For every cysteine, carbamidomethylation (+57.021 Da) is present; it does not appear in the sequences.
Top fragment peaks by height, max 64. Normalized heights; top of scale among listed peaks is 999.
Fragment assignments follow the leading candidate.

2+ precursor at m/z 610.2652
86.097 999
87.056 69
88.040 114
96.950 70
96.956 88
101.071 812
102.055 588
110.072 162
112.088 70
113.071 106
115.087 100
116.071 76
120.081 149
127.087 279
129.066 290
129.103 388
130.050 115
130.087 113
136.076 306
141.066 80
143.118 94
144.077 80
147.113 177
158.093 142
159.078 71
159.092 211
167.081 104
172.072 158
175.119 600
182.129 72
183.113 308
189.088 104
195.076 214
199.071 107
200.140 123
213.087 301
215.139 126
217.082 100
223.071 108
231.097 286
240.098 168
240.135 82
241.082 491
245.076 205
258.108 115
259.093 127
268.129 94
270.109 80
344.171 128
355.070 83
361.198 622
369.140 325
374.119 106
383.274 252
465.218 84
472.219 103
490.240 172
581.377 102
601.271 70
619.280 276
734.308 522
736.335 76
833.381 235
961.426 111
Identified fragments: 175.119: y1 +R; 361.198: y2 +W; 490.240: y3 +E; 619.280: y4 +E; 734.308: y5 +D; 833.381: y6 +V; 961.426: y7 +Q; 259.093: b2 +EE; 158.093: y1-NH3; 344.171: y2-NH3; 601.271: y4-H2O; 472.219: y7-H2O(2+); 241.082: b2-H2O; 369.140: b3-H2O; 102.055: a1; 231.097: a2; 374.119: internal DEE; 88.040: imm D; 101.071: imm Q; 112.088: imm R-NH3; 159.092: imm W
Peptide candidates:
  EEQVDEEWR, 0.99
Elemental formula: C51H74N14O21
Precursor mass error: +0.5 ppm
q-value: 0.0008
Measured neutral mass: 1218.516 Da
Cleavage: one end was not made by the enzyme
Order taken from the database: none

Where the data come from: Digestion was done with trypsin. The technique used to fragment the peptides was HCD.